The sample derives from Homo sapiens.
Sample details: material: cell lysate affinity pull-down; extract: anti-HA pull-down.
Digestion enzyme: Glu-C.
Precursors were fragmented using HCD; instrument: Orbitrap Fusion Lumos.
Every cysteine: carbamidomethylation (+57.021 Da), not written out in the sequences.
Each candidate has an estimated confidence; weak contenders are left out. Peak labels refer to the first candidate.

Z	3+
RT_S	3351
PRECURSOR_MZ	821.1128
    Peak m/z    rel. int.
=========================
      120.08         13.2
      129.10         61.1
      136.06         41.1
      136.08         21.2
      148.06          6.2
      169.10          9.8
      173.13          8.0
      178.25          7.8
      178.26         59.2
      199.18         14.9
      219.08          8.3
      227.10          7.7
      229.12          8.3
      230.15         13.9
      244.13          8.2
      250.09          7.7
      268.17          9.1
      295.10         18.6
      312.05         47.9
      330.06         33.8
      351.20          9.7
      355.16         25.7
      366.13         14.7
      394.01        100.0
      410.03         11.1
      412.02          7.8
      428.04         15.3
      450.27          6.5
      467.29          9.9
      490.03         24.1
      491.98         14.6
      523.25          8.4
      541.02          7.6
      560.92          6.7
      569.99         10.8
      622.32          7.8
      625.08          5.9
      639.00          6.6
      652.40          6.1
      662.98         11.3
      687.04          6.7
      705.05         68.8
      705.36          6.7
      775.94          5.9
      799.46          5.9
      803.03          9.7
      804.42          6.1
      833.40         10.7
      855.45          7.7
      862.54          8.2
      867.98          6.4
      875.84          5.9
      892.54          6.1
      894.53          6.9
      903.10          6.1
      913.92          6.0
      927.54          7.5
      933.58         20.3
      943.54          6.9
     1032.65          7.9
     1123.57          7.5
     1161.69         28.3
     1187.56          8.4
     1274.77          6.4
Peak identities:
| m/z | ion |
|---|---|
| 1161.69 | b12 |
| 933.58 | b10 |
| 295.10 | y2 |
| 366.13 | y3 |
| 833.40 | y8 |
| 268.17 | b3 |
| 1187.56 | y11 |
| 862.54 | b9 |
| 1032.65 | b11 |
| 1274.77 | b13 |
| 148.06 | y1 |
Peptide: LPGLPLVTAAVELPEQPAVTVAM[Oxidation]E, strong
Elemental formula: C111H185N25O35S; Bond coverage: 10 of 23; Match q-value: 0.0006; Stretches of unproven order: L1-G3, L4-A9, P14-Q16, P17-V21